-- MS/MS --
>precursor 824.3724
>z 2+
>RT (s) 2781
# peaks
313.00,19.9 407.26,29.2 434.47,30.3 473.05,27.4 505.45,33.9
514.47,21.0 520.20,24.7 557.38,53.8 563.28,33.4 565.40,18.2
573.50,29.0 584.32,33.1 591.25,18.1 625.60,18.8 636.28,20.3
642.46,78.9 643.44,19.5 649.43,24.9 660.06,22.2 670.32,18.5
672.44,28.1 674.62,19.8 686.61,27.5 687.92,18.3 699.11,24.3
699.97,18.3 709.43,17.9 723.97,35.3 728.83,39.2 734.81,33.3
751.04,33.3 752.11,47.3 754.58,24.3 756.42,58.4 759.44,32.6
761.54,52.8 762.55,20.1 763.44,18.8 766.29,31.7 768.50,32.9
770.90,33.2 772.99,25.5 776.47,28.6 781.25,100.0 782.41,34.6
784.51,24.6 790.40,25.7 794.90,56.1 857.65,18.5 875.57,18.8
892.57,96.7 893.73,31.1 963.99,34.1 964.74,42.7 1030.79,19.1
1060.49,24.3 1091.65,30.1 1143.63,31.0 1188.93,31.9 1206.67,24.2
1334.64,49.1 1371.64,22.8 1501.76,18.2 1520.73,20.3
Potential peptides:
#1 (+42.01)-ASNQNQASYHAGETK (confidence 0.98)
Mods: acetylation on the N-terminus
Elemental formula: C67H102N22O27
Error: +1.1 ppm
Share of listed intensity explained: 25%
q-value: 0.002
Measured neutral mass: 1646.730 Da
Order not shown by the fragments: A1-N5, Q6-A7, S8-Y9, G12-T14
Annotation: y_4 = 434.47; y_5 = 505.45; y_6 = 642.46; y_8 = 892.57; y_10 = 1091.65; b_5 = 557.38; b_7 = 756.42; b_10 = 1143.63; b_14 = 1501.76; y_8-17 = 875.57; y_6 M+1 = 643.44; y_8 M+1 = 893.73

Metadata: Species listed for the study: Triticum aestivum and [Pennisetum] glaucum subsp. monodii. Comparative physiological and proteomic study of drought stress responses in drought-tolerant and susceptible genotypes of pearl millet (843-22B, ICTP8203) and wheat (White Fife, TRI 5630). Roots, leaves and seeds were collected from well-watered control and drought-stressed plants with four biological replicates per condition to define stay-green and senescence proteome signatures. Experimental condition: extract: total protein, SDS-PAGE pre-fractionated, in-gel tryptic digest. Enzyme used for proteolysis: trypsin. Acquisition: CID on LTQ Orbitrap Elite. The fragment scans are low resolution (about ±0.5 m/z).